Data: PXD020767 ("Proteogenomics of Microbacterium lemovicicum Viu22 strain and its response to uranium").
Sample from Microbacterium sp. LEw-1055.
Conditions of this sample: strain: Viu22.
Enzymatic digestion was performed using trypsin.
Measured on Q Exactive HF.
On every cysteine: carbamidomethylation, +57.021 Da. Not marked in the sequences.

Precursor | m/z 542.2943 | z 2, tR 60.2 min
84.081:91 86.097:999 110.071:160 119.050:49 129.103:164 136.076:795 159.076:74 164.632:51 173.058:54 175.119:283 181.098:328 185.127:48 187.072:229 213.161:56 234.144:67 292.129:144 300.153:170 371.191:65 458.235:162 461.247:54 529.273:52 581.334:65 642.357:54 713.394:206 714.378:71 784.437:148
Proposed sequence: DALAALAPADR
Estimated confidence: almost certain
Calculated monoisotopic mass: 1082.5720 Da; Precursor mass error: +1.9 ppm; Precursor neutral mass: 1082.574 Da
Fragment ions:
  175.119 y1
  458.235 y4
  529.273 y5
  642.357 y6
  713.394 y7
  784.437 y8
  187.072 b2
  300.153 b3
  371.191 b4
  159.076 a2
  185.127 AL internal
  86.097 Imm-L/I